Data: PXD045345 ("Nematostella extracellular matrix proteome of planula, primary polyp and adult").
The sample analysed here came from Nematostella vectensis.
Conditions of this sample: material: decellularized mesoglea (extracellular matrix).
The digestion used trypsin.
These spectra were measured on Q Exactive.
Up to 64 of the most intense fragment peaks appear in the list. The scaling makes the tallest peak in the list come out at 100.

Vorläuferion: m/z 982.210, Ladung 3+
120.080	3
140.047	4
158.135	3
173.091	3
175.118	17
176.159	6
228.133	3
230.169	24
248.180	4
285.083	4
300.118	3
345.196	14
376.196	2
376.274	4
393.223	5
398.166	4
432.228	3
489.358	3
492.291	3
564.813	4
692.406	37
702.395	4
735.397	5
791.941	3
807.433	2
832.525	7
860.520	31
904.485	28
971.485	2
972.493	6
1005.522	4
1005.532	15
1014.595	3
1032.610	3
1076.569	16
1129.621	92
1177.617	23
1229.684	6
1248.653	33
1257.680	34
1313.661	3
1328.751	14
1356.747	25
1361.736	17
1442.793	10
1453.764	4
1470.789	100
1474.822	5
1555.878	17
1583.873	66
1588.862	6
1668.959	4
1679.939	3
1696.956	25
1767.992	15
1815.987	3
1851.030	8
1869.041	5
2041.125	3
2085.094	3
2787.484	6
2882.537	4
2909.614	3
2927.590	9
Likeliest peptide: [TMT6plex]-DSAK[TMT6plex]PGDQVNLLATATPDSLVAFR
How sure: 0.99
Modified residues: a TMT 6/10/11-plex tag on the N-terminus and a TMT 6/10/11-plex tag on K4
Calculated mass: 2943.6071 Da
Protein: Alpha-2-macroglobulin bait region domain-containing protein (NEMVEDRAFT_v1g131171, A7STJ7)
Observed mass: 2943.608 Da
Order not fixed by the main ion series: A3-K4, P5-G6, S19-L20, A22-F23
Peak identities:
- y1+, 175.118
- y3+, 393.223
- y4+, 492.291
- y6+, 692.406
- y7+, 807.433
- y8+, 904.485
- y9+, 1005.532
- y10+, 1076.569
- y11+, 1177.617
- y12+, 1248.653
- y13+, 1361.736
- y14+, 1474.822
- y15+, 1588.862
- y17+, 1815.987
- y20+, 2085.094
- b1+, 345.196
- b2+, 432.228
- b4+, 860.520
- b6+, 1014.595
- b7+, 1129.621
- b8+, 1257.680
- b9+, 1356.747
- b10+, 1470.789
- b11+, 1583.873
- b12+, 1696.956
- b13+, 1767.992
- b14+, 1869.041
- b16+, 2041.125
- y3-NH3+, 376.196
- b10-NH3+, 1453.764
- b12-NH3+, 1679.939
- b14-H2O+, 1851.030
- a4+, 832.525
- a8+, 1229.684
- a9+, 1328.751
- a10+, 1442.793
- a11+, 1555.878
- a12+, 1668.959
- internal AT, 173.091
- internal QV, 228.133
- internal PDS, 300.118
- internal PGDQ, 398.166
- imm F, 120.080
- intact tag, 230.169